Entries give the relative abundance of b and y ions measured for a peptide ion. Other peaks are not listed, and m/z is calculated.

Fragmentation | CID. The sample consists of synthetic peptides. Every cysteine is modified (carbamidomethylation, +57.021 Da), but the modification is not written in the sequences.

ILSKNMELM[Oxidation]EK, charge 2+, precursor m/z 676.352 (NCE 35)
<peaks>
227.175	6 b2
276.155	4 y2
314.207	4 b3
423.191	10 y3
442.302	4 b4
519.752	16 y8++
536.275	18 y4
538.778	4 b9++
556.345	8 b5
563.268	100 y9++
603.299	6 b10++
619.810	47 y10++
665.317	14 y5
687.386	4 b6
796.358	16 y6
816.428	12 b7
910.401	59 y7
929.512	8 b8
1038.496	8 y8
1076.548	6 b9
1125.528	35 y9
1205.590	6 b10
</peaks>

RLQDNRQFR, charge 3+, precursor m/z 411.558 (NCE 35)
<peaks>
175.119	5 y1
322.187	2 y2
360.699	52 y5++
392.215	5 b6++
398.251	2 b3
450.246	4 y3
456.244	1 b7++
513.278	100 b4
529.778	4 b8++
538.783	9 y8++
</peaks>

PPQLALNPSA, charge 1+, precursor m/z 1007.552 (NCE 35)
<peaks>
323.171	6 b3
388.183	1 y4
436.255	11 b4
507.293	25 b5
620.377	53 b6
685.388	3 y7
734.420	100 b7
813.446	4 y8
831.472	4 b8
910.499	4 y9
918.504	9 b9
</peaks>

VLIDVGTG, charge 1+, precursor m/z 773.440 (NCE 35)
<peaks>
326.244	3 b3
333.177	2 y4
441.271	35 b4
448.204	13 y5
540.339	96 b5
561.288	16 y6
597.361	43 b6
674.372	2 y7
698.408	100 b7
</peaks>

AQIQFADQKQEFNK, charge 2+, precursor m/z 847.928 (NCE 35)
<peaks>
261.156	5 y2
313.187	8 b3
408.224	20 y3
441.246	8 b4
461.243	2 y7++
515.769	2 b9++
537.267	18 y4
554.275	4 y9++
579.799	3 b10++
588.314	16 b5
627.809	9 y10++
644.320	6 b11++
659.351	13 b6
665.325	25 y5
691.839	26 y11++
717.854	7 b12++
748.381	100 y12++
774.378	39 b7
793.420	25 y6
812.410	10 y13++
902.437	11 b8
921.479	83 y7
1030.532	9 b9
1036.506	53 y8
1107.543	70 y9
1158.590	20 b10
1254.611	81 y10
1287.633	31 b11
1382.670	23 y11
1434.701	23 b12
1495.754	13 y12
1548.744	6 b13
</peaks>

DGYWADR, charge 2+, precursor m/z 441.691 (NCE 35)
<peaks>
173.056	2 b2
175.119	2 y1
274.135	3 y4++
290.146	13 y2
336.119	40 b3
355.666	24 y5++
361.183	44 y3
384.177	2 y6++
522.198	17 b4
547.262	100 y4
593.235	4 b5
708.262	2 b6
710.326	7 y5
</peaks>

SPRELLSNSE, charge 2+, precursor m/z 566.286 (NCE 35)
<peaks>
235.092	29 y2
341.193	4 b3
349.135	11 y3
436.167	42 y4
449.243	4 b8++
470.236	9 b4
474.243	11 y8++
492.759	35 b9++
522.770	4 y9++
549.251	31 y5
583.320	33 b5
696.404	100 b6
783.436	25 b7
791.378	5 y7
897.479	33 b8
947.479	4 y8
984.511	18 b9
</peaks>

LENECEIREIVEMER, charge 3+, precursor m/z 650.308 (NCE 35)
<peaks>
243.134	6 b2
357.177	2 b3
435.202	4 y3
486.219	3 b4
522.743	3 b8++
531.274	11 y8++
564.245	10 y4
587.816	22 y9++
643.806	4 b10++
663.313	20 y5
693.340	4 b11++
732.353	14 y11++
757.861	4 b12++
775.293	1 b6
776.397	1 y6
796.874	9 y12++
853.895	100 y13++
887.903	2 b14++
888.377	3 b7
905.440	3 y7
918.417	15 y14++
1173.521	3 b9
</peaks>

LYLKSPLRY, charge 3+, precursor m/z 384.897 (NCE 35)
<peaks>
274.663	7 y4++
277.155	16 b2
303.186	1 b5++
318.179	5 y5++
338.182	2 y2
390.239	1 b3
438.769	100 y7++
451.266	2 y3
518.334	2 b4
520.300	60 y8++
548.319	7 y4
635.351	11 y5
</peaks>

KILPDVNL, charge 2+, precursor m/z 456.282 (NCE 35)
<peaks>
132.102	3 y1
242.186	5 b2
246.145	12 y2
333.713	3 b6++
345.213	2 y3
355.270	94 b3
390.734	9 b7++
557.293	100 y5
567.350	4 b5
666.419	24 b6
670.377	7 y6
780.461	26 b7
</peaks>

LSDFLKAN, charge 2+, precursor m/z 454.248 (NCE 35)
<peaks>
201.123	30 b2
204.098	3 y2
223.142	2 y4++
316.150	13 b3
332.193	17 y3
352.703	2 b6++
354.190	37 y6++
388.221	2 b7++
397.706	22 y7++
445.277	100 y4
463.219	9 b4
576.303	11 b5
592.345	27 y5
704.398	5 b6
707.372	86 y6
775.435	8 b7
794.404	18 y7
</peaks>

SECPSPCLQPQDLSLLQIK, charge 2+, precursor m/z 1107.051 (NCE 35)
<peaks>
377.113	3 b3
388.255	3 y3
501.340	6 y4
561.197	3 b5
614.424	4 y5
701.456	10 y6
814.540	9 y7
818.281	3 b7
826.956	31 y14++
870.472	3 y15++
918.998	94 y16++
929.567	4 y8
931.365	11 b8
999.013	66 y17++
1057.625	1 y9
1059.423	44 b9
1063.535	3 y18++
1154.678	100 y10
1156.476	11 b10
1282.737	16 y11
1284.535	5 b11
1395.821	6 y12
1399.562	5 b12
1512.646	6 b13
1555.851	2 y13
1599.678	2 b14
1652.904	24 y14
1712.762	4 b15
1739.936	2 y15
1825.846	5 b16
1836.989	4 y16
1953.904	2 b17
</peaks>

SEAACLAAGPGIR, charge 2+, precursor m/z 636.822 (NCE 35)
<peaks>
217.082	4 b2
288.119	8 b3
345.224	2 y3
359.156	6 b4
442.277	34 y4
457.747	1 y9++
493.266	2 y10++
499.299	100 y5
519.187	6 b5
528.785	9 y11++
570.336	53 y6
641.373	6 y7
703.308	19 b7
754.457	17 y8
774.345	43 b8
831.367	18 b9
914.488	22 y9
985.441	9 b11
1056.562	7 y11
1098.525	9 b12
</peaks>